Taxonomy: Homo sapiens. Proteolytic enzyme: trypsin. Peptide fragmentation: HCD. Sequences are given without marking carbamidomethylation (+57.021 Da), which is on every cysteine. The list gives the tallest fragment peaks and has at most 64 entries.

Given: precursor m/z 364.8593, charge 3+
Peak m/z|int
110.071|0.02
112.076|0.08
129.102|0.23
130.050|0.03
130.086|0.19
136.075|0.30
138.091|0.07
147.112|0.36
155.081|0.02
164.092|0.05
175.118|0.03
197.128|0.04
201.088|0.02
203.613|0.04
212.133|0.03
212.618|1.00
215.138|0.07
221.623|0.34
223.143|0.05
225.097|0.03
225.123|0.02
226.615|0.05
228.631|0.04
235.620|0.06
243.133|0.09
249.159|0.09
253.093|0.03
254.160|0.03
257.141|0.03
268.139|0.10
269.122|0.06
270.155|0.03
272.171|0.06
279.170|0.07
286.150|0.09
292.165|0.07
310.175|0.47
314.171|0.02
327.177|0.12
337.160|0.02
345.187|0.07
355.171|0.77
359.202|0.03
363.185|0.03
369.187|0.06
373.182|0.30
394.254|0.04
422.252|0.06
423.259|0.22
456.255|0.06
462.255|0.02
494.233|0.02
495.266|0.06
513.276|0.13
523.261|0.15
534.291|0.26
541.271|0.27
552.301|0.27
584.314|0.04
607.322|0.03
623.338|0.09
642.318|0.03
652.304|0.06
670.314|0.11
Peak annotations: {"y(1) +K": 147.112, "y(2) +Y": 310.175, "y(3) +L": 423.259, "y(3)++": 212.133, "y(4) +E": 552.301, "y(5) +A": 623.338, "b(2) +ER": 286.150, "b(3) +S": 373.182, "b(4)++ +P": 235.620, "b(5) +A": 541.271, "b(6) +E": 670.314, "y(1)-H2O": 129.102, "y(1)-NH3": 130.086, "y(2)-H2O": 292.165, "y(4)-H2O": 534.291, "b(2)-H2O": 268.139, "b(2)-NH3": 269.122, "b(3)-H2O": 355.171, "b(4)-H2O++": 226.615, "b(5)-H2O": 523.261, "b(6)-H2O": 652.304, "a(3)": 345.187, "a(5)": 513.276, "a(6)": 642.318, "internal AE": 201.088, "internal EL-CO": 215.138, "internal EL-H2O": 225.123, "internal EL": 243.133, "internal AEL": 314.171, "Imm-Y": 136.075}
Putative peptide: ERSPAELYK
How sure: near certain, 99%
Molecular formula: C48H77N13O16 | Calculated mass: 1091.5611 Da | Matched intensity: 64% | Protein match: Protocadherin alpha-C2 (PCDHAC2, Q9Y5I4) | Observed mass: 1091.556 Da | Order taken from the database: E1-R2